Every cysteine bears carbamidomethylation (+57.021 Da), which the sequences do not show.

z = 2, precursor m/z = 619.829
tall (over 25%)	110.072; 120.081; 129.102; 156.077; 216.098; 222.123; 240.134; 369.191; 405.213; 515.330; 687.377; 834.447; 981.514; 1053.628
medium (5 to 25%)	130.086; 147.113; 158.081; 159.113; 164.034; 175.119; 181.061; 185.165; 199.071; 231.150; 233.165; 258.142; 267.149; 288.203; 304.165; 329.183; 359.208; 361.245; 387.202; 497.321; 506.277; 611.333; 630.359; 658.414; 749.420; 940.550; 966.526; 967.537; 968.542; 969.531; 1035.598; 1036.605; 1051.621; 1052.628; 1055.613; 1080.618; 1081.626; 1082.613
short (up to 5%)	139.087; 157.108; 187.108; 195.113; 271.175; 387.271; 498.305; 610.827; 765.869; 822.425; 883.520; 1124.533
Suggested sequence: EKFFGDQVLR [99%]
PTMs: none
Matched intensity: 43%
Organism: Homo sapiens
Neutral mass: 1237.643 Da
Explained peaks: 981.514 [y8] | 834.447 [y7] | 687.377 [y6] | 515.330 [y4] | 240.134 [b2-H2O] | 405.213 [b3] | 120.081 [immonium F] | 175.119 [y1] | 387.202 [b3-H2O] | 258.142 [b2] | 630.359 [y5] | 288.203 [y2] | 497.321 [y4-H2O] | 611.333 [parent-H2O²⁺ isotope] | 498.305 [y4-NH3] | 387.271 [y3] | 271.175 [y2-NH3] | 157.108 [y1-H2O] | 610.827 [parent-H2O²⁺]

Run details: Sample origin: Homo sapiens. Fragmentation: HCD.